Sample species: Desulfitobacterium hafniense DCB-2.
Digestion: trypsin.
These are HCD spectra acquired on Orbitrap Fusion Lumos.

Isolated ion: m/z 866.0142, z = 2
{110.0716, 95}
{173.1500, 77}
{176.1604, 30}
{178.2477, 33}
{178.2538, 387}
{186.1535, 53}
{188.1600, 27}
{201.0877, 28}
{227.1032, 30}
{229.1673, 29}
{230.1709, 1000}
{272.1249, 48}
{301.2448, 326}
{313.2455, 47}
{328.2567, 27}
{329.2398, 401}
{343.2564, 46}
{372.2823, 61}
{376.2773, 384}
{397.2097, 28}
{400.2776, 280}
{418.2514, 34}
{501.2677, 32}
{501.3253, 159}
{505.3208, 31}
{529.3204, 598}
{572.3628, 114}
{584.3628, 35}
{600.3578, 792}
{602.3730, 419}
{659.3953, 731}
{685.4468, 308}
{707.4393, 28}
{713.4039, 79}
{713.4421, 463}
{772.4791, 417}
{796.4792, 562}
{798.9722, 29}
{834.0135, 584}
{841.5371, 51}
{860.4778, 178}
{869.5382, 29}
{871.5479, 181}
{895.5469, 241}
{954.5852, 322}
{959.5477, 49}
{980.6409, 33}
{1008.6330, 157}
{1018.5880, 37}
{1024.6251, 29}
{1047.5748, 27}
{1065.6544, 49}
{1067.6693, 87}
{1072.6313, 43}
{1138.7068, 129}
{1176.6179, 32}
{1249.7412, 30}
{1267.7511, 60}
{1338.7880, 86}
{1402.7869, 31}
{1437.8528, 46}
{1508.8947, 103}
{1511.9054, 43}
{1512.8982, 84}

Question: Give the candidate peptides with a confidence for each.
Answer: [TMT6plex]-VAEAIM[Oxidation]VLGPEK[TMT6plex] - secure

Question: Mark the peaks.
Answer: 376.2773 (y1), 505.3208 (y2), 602.3730 (y3), 659.3953 (y4), 772.4791 (y5), 871.5479 (y6), 1018.5880 (y7), 1402.7869 (y11), 329.2398 (b1), 400.2776 (b2), 529.3204 (b3), 600.3578 (b4), 713.4421 (b5), 860.4778 (b6), 959.5477 (b7), 1072.6313 (b8), 584.3628 (y3-H2O), 954.5852 (y7-CH4SO), 1067.6693 (y8-CH4SO), 1138.7068 (y9-CH4SO), 1267.7511 (y10-CH4SO), 1338.7880 (y11-CH4SO), 796.4792 (b6-CH4SO), 895.5469 (b7-CH4SO), 1008.6330 (b8-CH4SO), 1065.6544 (b9-CH4SO), 301.2448 (a1), 372.2823 (a2), 501.3253 (a3), 572.3628 (a4), 685.4468 (a5), 834.0135 (precursor-CH4SO++), 201.0877 (int AE), 227.1032 (int PE), 272.1249 (int AEA), 397.2097 (int LGPE), 230.1709 (intact tag)

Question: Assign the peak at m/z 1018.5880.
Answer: m/z 1018.5880 corresponds to y7, i.e. the last 7 residues (MVLGPEK), charge 1+.